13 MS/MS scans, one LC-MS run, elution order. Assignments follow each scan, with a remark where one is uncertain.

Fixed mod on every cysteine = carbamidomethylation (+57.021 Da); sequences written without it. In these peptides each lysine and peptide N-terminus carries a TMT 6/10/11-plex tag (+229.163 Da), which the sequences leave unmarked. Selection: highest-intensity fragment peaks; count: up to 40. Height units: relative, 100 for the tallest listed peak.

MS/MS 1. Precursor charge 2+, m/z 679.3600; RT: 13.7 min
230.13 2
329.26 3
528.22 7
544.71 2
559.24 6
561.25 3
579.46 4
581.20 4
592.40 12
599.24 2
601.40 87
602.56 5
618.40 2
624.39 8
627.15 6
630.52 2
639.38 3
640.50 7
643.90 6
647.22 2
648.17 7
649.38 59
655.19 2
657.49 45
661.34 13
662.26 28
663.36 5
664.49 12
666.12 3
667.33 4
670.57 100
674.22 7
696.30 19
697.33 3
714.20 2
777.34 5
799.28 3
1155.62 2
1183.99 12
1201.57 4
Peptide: VTEDTSSVLR + a sodium ion in place of a proton (+21.982 Da) (site open), probability 0.90
Assignments: [(329.26, "b1"), (561.25, "y5"), (581.20, "b3"), (662.26, "y6"), (663.36, "y6 13C"), (670.57, "p-H2O++"), (696.30, "b4"), (697.33, "b4 13C"), (777.34, "y7"), (1155.62, "a9")]

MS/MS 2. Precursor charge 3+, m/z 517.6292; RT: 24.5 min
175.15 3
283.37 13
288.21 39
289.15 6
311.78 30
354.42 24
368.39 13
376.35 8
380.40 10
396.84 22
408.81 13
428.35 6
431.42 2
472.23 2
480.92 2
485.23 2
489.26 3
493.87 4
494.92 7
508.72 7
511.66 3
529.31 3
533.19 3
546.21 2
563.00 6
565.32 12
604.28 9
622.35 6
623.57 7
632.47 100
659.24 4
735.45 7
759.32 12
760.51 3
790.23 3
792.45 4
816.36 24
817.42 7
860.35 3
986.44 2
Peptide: VVHGIGPVCDLR, probability 0.99
Mods: only the fixed ones
Backbone bonds with an ion: 8 of 11
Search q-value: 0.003
Assignments: [(175.15, "y1"), (283.37, "b3++"), (288.21, "y2"), (311.78, "b4++"), (368.39, "b5++"), (380.40, "y6++"), (396.84, "b6++"), (408.81, "y7++"), (428.35, "b2"), (493.87, "y9++"), (494.92, "b8++"), (546.21, "y4-NH3"), (565.32, "b3"), (604.28, "b4-H2O"), (622.35, "b4"), (632.47, "b10++"), (735.45, "b5"), (759.32, "y6"), (760.51, "y6 13C"), (792.45, "b6"), (816.36, "y7"), (817.42, "y7 13C"), (986.44, "y9")]

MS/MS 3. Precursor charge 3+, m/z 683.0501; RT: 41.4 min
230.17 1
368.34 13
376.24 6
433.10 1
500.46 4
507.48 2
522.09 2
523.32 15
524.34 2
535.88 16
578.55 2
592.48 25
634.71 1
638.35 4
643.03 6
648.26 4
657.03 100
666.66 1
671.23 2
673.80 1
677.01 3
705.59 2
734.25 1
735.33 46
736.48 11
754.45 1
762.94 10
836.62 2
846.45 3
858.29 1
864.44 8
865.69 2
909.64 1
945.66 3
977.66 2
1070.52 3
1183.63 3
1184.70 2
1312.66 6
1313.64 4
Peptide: PRPAFSNALEPDFK, probability 0.99
Mods: only the fixed ones
Backbone bonds with an ion: 7 of 13
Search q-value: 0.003
Assignments: [(368.34, "y4++"), (376.24, "y1"), (500.46, "b7++"), (523.32, "y2"), (524.34, "y2 13C"), (535.88, "b8++"), (592.48, "b9++"), (638.35, "y3"), (657.03, "b10++"), (677.01, "p-H2O+++"), (735.33, "y4"), (736.48, "y4 13C"), (762.94, "b12++"), (846.45, "y5-H2O"), (864.44, "y5"), (1070.52, "b8"), (1183.63, "b9"), (1184.70, "b9 13C"), (1312.66, "b10"), (1313.64, "b10 13C")]

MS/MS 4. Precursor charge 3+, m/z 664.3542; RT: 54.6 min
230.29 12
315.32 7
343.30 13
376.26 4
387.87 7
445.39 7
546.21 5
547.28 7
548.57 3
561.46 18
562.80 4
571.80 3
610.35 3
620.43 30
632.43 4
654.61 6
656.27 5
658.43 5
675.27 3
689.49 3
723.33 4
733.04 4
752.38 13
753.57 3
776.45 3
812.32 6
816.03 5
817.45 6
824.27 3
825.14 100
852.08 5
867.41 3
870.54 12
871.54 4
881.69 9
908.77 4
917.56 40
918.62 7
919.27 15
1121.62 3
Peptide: LPSSPVYEDAASFK plus a sodium ion in place of a proton (+21.982 Da), site not determined, probability 0.90
Assignments: [(315.32, "a1"), (343.30, "b1"), (376.26, "y1"), (562.80, "b8++"), (610.35, "y3"), (620.43, "b9++"), (689.49, "y10++"), (733.04, "y11++"), (752.38, "y5"), (753.57, "y5 13C"), (776.45, "y12++"), (825.14, "y13++"), (867.41, "y6")]

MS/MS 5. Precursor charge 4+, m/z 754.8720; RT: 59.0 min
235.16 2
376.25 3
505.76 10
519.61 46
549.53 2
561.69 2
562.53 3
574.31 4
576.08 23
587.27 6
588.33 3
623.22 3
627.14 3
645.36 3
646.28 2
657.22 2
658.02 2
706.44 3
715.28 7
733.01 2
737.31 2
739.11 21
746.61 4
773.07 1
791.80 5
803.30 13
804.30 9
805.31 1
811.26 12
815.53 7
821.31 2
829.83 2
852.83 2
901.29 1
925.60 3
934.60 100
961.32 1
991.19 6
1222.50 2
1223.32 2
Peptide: IEDSEPHIPLIDDTDAEDDAPTK with a sodium ion in place of a proton (+21.982 Da); the site is not settled, probability 0.90
Assignments: [(376.25, "y1"), (519.61, "b7++"), (574.31, "y3"), (576.08, "b8++"), (587.27, "b3"), (588.33, "b3 13C"), (645.36, "y4"), (715.28, "y11++"), (739.11, "y18+++"), (803.30, "b5"), (1222.50, "b20++")]

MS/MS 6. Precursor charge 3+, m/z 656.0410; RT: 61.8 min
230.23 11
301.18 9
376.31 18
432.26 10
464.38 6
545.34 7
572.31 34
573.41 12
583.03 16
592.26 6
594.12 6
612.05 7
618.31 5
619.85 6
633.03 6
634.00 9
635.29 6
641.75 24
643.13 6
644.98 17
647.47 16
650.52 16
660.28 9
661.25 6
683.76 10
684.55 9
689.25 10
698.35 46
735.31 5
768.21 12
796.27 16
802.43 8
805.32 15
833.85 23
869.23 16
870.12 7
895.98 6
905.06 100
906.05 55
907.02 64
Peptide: AMLDAALVQTEPVK with a sodium ion in place of a proton (+21.982 Da); the site is not settled, probability 0.90
Assignments: [(301.18, "b1"), (376.31, "y1"), (432.26, "b2"), (545.34, "b3"), (572.31, "y3"), (573.41, "y3 13C"), (583.03, "y8++"), (618.31, "y9++"), (644.98, "y10-H2O++"), (660.28, "b4"), (698.35, "b11++"), (768.21, "y12++"), (796.27, "b13++"), (802.43, "b6"), (833.85, "y13++")]

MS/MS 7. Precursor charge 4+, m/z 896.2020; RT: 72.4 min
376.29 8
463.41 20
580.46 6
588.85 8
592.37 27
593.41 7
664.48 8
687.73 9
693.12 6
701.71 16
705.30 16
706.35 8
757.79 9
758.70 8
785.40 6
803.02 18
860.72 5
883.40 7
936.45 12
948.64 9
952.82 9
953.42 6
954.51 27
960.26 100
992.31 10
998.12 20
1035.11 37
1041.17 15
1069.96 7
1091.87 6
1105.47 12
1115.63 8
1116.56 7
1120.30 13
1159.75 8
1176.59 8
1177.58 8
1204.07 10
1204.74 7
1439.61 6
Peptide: VITNQYNNPAGLYSSENISNFNNALESK + a sodium ion in place of a proton (+21.982 Da) (site open), probability 0.40
Assignments: [(376.29, "y1"), (463.41, "y2"), (588.85, "b8++"), (592.37, "y3"), (593.41, "y3 13C"), (701.71, "b11++"), (705.30, "y4"), (706.35, "y4 13C"), (785.40, "b5"), (948.64, "b6"), (952.82, "y15++"), (1115.63, "b18++"), (1176.59, "b8"), (1204.07, "y20++")]

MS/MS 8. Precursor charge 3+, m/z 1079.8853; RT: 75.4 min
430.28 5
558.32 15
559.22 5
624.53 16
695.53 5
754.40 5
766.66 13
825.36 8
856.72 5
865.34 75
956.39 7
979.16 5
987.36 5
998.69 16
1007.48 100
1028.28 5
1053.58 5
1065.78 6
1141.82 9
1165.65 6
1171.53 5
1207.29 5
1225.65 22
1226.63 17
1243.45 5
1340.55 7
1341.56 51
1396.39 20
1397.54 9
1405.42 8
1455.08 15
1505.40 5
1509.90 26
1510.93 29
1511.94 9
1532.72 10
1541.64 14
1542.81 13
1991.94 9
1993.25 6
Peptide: no reliable match

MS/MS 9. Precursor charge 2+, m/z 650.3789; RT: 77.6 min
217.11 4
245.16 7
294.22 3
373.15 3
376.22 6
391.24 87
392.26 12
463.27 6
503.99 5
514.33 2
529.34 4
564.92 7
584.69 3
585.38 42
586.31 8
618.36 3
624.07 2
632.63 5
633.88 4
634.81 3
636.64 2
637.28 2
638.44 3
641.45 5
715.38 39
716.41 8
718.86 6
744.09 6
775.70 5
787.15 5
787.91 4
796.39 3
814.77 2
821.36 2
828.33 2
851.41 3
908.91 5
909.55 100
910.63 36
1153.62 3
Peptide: ELIPNIPFQ, probability 0.99
Mods: only the fixed ones
Backbone bonds with an ion: 6 of 8
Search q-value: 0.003
Assignments: [(294.22, "y2"), (373.15, "y3-H2O"), (391.24, "y3"), (392.26, "y3 13C"), (585.38, "b3"), (586.31, "b3 13C"), (618.36, "y5"), (641.45, "p-H2O++"), (715.38, "y6"), (716.41, "y6 13C"), (796.39, "b5"), (909.55, "b6"), (910.63, "b6 13C"), (1153.62, "b8")]

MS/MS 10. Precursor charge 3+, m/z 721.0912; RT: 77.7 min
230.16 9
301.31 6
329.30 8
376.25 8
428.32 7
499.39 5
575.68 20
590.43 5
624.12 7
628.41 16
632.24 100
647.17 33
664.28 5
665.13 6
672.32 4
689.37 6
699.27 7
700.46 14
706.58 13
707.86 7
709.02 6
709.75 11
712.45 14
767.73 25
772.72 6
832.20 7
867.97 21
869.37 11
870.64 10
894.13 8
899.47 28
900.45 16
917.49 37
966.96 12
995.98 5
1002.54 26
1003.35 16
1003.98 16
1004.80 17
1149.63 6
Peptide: no peptide assigned

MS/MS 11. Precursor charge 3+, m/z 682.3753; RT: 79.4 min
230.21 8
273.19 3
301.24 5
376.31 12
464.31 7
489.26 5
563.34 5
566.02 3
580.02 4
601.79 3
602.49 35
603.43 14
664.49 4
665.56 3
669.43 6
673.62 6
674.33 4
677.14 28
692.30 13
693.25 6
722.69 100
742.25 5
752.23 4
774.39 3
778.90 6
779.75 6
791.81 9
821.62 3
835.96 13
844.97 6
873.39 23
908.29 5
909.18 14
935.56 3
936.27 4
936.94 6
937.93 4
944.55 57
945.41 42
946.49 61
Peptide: AYVEANQMLGDLIK with a sodium ion in place of a proton (+21.982 Da) (unlocalised), probability 0.90
Assignments: [(273.19, "a1"), (301.24, "b1"), (376.31, "y1"), (464.31, "b2"), (489.26, "y2"), (563.34, "b3"), (602.49, "y3"), (603.43, "y3 13C"), (674.33, "b4-H2O"), (692.30, "b4"), (693.25, "b4 13C"), (722.69, "b11++"), (778.90, "b12++"), (791.81, "y12++"), (873.39, "y13++")]

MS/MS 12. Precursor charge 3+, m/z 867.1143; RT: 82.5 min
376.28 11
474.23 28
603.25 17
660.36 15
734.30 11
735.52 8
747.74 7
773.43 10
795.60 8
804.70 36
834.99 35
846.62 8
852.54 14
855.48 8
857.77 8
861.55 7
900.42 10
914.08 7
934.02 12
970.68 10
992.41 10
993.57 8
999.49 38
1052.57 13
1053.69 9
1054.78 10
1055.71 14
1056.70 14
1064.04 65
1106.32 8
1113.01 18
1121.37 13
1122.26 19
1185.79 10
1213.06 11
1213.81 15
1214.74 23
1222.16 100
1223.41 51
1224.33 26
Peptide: unassigned

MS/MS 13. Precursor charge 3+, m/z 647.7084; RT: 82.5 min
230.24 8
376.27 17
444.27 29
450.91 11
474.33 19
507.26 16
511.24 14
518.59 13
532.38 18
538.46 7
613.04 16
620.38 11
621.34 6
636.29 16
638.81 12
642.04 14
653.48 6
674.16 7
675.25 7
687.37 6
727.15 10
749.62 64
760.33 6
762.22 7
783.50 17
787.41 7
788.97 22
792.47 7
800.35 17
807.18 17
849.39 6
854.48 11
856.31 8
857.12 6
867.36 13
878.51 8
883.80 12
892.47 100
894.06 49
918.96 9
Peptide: VDLLNQEIEFLK + a sodium ion in place of a proton (+21.982 Da) (site open), probability 0.90
Assignments: [(376.27, "y1"), (444.27, "b2"), (450.91, "y5++"), (636.29, "y3 or y8++"), (642.04, "p-H2O+++"), (727.15, "b10++"), (749.62, "y10++"), (783.50, "b11++"), (787.41, "y4"), (807.18, "y11++")]

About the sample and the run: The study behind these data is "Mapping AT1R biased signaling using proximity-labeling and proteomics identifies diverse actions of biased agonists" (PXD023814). The origin of the sample is Homo sapiens. The study maps proteins near the angiotensin II type 1 receptor (AT1R) after stimulation with six ligands of different bias (full agonist, partial agonist, G protein-biased and beta-arrestin-biased agonists) at 90 s, 10 min and 60 min, using APEX peroxidase proximity labeling in receptor-overexpressing cells. Biotinylated proteins were enriched and quantified by multiplexed TMT proteomics, with four independent experiments per time point. Sample details: material: cells (streptavidin-enriched proximity-labeled proteins); genotype: doxycycline-inducible AT1R-APEX overexpression; extract: biotin-streptavidin enrichment; method: TMT multiplexed labeling, Orbitrap. Enzymatic digestion was performed using trypsin. Fragmentation type: CID. Low-resolution MS/MS; allow 0.5 m/z on fragment masses.